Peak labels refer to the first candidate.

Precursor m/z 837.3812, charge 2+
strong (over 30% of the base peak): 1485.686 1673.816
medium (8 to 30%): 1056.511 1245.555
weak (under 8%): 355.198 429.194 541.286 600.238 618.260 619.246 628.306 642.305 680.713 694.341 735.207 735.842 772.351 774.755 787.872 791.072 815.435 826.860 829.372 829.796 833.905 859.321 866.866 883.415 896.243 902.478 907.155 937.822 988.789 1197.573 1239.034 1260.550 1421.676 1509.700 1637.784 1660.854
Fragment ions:
429.194 y4
694.341 y7 +PPA
1056.511 y10 +PQH
1260.550 y12 +GM(+15.99)
1485.686 y14 +PQ
618.260 b6
1245.555 b12
735.842 b14²⁺ +PQ
1421.676 y14-CH4SO
600.238 b6-H2O
1509.700 b15-H2O
628.306 int(PQHPPA)
Leading candidate: TSPQGM(+15.99)PQHPPAPQGQ
Assignment confidence: good, 90%
Next best: none in contention
Formula: C70H108N22O24S
Calculated monoisotopic mass: 1672.7628 Da
Share of listed intensity explained: 37%
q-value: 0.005
From protein: Far upstream element-binding protein 1 (Fubp1, Q32PX7)
Observed mass: 1672.748 Da

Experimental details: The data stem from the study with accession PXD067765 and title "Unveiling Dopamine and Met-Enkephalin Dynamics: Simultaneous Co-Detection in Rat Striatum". The sample was obtained from Rattus norvegicus. The sample: material: striatal slice releasate; extract: C18 microbead capture. The peptides were not produced by a protease digestion step. The experiment used timsTOF Pro 2 as its mass spectrometer.